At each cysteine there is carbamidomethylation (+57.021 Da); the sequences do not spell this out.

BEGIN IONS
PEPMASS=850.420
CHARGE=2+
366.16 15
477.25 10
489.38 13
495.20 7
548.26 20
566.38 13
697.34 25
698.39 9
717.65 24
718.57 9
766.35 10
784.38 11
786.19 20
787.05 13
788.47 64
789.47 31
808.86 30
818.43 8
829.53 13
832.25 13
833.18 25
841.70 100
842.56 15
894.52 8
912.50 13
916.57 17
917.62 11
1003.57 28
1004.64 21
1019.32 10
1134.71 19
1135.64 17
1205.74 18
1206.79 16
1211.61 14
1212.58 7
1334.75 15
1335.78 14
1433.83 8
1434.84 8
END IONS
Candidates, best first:
1) EHVEAMSKPSDVVGSK	0.99
PTMs: none
Calculated mass: 1698.8247 Da
Intensity explained: 81%
Backbone bonds with an ion: 9 of 15
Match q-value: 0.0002
Organism: Chlamydomonas reinhardtii
Order not fixed by the main ion series: P9-D11, V12-K16
Fragment matches: 366.16 b3; 477.25 b4-H2O; 489.38 y5; 495.20 b4; 548.26 b5-H2O; 566.38 b5; 697.34 b6; 698.39 b6 isotope; 717.65 y14++; 766.35 b7-H2O; 784.38 b7; 786.19 y15++; 788.47 y8; 789.47 y8 isotope; 841.70 p-H2O++; 894.52 b8-H2O; 912.50 b8; 916.57 y9; 917.62 y9 isotope; 1003.57 y10; 1004.64 y10 isotope; 1134.71 y11; 1135.64 y11 isotope; 1205.74 y12; 1206.79 y12 isotope; 1211.61 b11; 1212.58 b11 isotope; 1334.75 y13; 1335.78 y13 isotope; 1433.83 y14; 1434.84 y14 isotope

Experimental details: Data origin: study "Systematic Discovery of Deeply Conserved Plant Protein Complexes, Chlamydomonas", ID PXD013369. Organism: Chlamydomonas reinhardtii. Sample conditions: run type: fraction series; strain: UTEX 2337 (cell wall-less); material: whole cells; extract: nuclear extract (CelLytic PN kit); method: size exclusion fractionation (BioSep-SEC-s4000), Orbitrap Fusion; fraction: 27. The enzyme used for digestion was trypsin. Expect fragment mass errors of up to 0.5 m/z.